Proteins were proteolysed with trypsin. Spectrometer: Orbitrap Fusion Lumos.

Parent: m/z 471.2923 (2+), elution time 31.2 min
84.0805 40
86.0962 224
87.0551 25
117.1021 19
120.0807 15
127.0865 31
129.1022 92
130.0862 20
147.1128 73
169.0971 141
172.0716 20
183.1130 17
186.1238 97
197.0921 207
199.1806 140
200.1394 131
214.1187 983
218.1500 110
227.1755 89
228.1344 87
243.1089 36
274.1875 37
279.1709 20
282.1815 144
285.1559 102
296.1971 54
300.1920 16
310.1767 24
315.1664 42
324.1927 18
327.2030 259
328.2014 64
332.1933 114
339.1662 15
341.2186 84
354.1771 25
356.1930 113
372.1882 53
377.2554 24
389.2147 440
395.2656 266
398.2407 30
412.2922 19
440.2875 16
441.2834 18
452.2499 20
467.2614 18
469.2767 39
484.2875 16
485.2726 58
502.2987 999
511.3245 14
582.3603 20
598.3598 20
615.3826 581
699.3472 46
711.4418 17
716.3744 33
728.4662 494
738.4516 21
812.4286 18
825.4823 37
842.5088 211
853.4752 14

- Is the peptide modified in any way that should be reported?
  Negative.

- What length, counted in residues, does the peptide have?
  Length: 9 residues.

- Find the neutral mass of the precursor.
  (m/z − 1.00728) × 2 = 940.570 Da.

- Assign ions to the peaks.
  84.08 is immonium K-NH3 | 86.10 is immonium L/I | 87.06 is immonium N | 129.10 is y1-H2O | 130.09 is y1-NH3 | 147.11 is y1 | 172.07 is int. GN | 186.12 is a2 | 197.09 is b2-NH3 | 199.18 is int. LI-CO | 200.14 is y2-H2O | 214.12 is b2 | 218.15 is y2 | 227.18 is int. LI | 228.13 is int. NL | 243.11 is int. GNA | 285.16 is int. LGN | 310.18 is b3-NH3 | 315.17 is y3-NH3 | 327.20 is b3 | 332.19 is y3 | 341.22 is int. NLI | 356.19 is int. LGNA | 372.19 is y4-NH3 | 389.21 is y4 | 398.24 is int. ILGN | 412.29 is a4 | 440.29 is b4 | 485.27 is y5-NH3 | 502.30 is y5 | 598.36 is y6-NH3 | 615.38 is y6 | 711.44 is y7-NH3 | 728.47 is y7 | 825.48 is y8-NH3 | 842.51 is y8

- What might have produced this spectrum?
  VNLILGNAK
Chance of being right: 99%